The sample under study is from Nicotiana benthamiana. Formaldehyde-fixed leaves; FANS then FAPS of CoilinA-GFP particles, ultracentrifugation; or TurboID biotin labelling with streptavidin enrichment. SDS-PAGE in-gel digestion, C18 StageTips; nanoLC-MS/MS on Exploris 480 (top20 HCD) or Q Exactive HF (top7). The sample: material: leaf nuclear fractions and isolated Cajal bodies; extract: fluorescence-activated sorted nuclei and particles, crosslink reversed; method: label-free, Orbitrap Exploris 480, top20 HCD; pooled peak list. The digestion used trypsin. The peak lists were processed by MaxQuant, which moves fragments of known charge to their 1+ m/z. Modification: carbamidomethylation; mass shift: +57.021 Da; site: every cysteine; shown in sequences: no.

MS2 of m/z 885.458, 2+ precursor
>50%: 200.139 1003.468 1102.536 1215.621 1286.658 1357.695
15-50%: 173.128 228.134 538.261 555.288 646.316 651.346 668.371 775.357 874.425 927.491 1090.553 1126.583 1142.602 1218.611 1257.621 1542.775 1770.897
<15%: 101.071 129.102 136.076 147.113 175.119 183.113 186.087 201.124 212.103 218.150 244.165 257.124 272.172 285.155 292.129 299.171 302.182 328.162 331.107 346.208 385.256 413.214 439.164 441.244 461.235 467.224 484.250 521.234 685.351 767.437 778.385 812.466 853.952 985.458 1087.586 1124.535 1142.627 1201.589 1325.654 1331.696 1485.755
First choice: NIGQAALVEVENADQAK
Conf.: confident
Also possible: n/a
Modifications: none | Elemental formula: C74H124N22O28 | Calculated mass: 1768.8955 Da | Matched intensity: 70% | Neutral mass: 1768.901 Da
Peaks accounted for: y10 = 1102.536, y9 = 1003.468, a2 = 200.139, y11 = 1215.621, y12 = 1286.658, y13 = 1357.695, y15 = 1542.775, b2 = 228.134, y8 = 874.425, y7 = 775.357, b6-NH3 = 538.261, y6 = 646.316, b6 = 555.288, b7-NH3 = 651.346, b7 = 668.371, int. GQA = 257.124, b5 = 484.250, int. GQ = 186.087, y2-NH3 = 201.124, y4 = 461.235, y1 = 147.113, y1-H2O = 129.102, b3 = 285.155, b5-NH3 = 467.224, y3 = 346.208, b4 = 413.214, y9-H2O = 985.458, Q immonium = 101.071, y14 = 1485.755, int. IGQ = 299.171, b8 = 767.437, int. GQAA = 328.162, y2 = 218.150